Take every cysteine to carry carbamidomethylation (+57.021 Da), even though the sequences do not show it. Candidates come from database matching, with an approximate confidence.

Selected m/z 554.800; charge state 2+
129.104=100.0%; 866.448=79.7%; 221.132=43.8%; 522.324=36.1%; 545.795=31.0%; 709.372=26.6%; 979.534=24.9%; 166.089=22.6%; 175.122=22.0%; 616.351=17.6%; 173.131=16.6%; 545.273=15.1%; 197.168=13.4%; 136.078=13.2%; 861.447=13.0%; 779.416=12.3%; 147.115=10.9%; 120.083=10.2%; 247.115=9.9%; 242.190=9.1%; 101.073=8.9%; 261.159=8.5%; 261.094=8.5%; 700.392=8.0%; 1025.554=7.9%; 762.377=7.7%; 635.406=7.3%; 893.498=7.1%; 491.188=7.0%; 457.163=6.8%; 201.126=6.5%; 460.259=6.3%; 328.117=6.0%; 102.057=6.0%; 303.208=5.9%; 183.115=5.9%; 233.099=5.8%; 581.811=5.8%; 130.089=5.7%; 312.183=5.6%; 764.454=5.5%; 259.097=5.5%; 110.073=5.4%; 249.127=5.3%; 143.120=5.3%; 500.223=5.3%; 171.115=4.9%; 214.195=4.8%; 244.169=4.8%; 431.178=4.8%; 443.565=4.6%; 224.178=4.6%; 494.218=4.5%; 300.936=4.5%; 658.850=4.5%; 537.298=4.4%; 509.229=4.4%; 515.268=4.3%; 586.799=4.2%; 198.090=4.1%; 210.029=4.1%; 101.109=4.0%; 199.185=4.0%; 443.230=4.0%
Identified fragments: y(1)+ at 175.122, y(2)+ at 312.183, y(4)+ at 522.324, y(5)+ at 635.406, y(6)+ at 764.454, y(7)+ at 893.498, b(2)-H2O+ at 198.090, b(3)-NH3+ at 328.117, b(4)-NH3+ at 457.163, a(1)+ at 101.073, parent-H2O++ at 545.795, E immonium at 102.057, H immonium at 110.073
Peptide matches: {"QSEELPLHR": "99%"}
Modifications: none; Calculated mass: 1107.5673 Da; Share of listed intensity explained: 20%; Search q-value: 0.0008; Observed mass: 1107.585 Da; Residues whose order the peaks leave open: Q1-S2, P6-L7
Likely also present: KISYGVGVER (2+, m/z 554.32): b(2)+ at 242.190, y(4)+ at 460.259, y(6)+ at 616.351, y(7)+ at 779.416, y(8)+ at 866.448, y(9)+ at 979.534

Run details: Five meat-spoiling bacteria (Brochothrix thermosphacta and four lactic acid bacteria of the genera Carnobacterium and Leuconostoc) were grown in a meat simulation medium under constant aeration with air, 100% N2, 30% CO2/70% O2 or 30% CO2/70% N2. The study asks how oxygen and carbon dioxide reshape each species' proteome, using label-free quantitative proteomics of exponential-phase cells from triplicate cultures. Recorded for this sample: material: bacterial cells; medium: meat simulation medium; time: exponential growth phase. Peptides were generated by digestion with trypsin. Acquisition details: instrument Q Exactive HF-X, fragmentation HCD.